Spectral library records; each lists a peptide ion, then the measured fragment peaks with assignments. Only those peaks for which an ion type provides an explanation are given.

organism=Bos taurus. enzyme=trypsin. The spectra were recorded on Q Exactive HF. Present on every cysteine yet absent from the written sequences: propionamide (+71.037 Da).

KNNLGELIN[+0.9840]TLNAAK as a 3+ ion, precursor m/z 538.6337
129.102: 23 = y1-H2O+, 130.086: 10 = y1-NH3+, 147.113: 11 = y1+, 201.124: 9 = y2-NH3+, 226.120: 9 = b2-NH3+,
403.228: 10 = y4+, 423.237: 11 = y8++, 516.310: 13 = y5+, 617.357: 14 = y6+, 656.334: 50 = b6+,
732.388: 100 = y7+, 751.406: 11 = b7-H2O+, 752.400: 13 = b7-NH3+, 769.420: 43 = b7+, 845.469: 15 = y8+
Confidence in the match: 99%

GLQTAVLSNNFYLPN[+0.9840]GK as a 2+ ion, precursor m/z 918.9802
129.102: 9 = y1-H2O+, 136.075: 10 = imm(Y), 143.118: 9 = a2+, 147.111: 7 = y1+, 204.135: 22 = y2+,
213.087: 8 = int(PN[+0.9840]), 383.190: 8 = b4-NH3+, 398.202: 16 = y4-H2O+, 416.213: 100 = y4+, 453.242: 10 = b5-H2O+,
471.254: 11 = b5+, 529.295: 20 = y5+, 552.313: 9 = b6-H2O+, 553.298: 8 = b6-NH3+, 570.321: 11 = b6+,
692.351: 8 = y6+, 839.422: 8 = y7+, 1154.539: 23 = y10+, 1267.623: 15 = y11+, 1366.694: 14 = y12+
Confidence in the match: 98%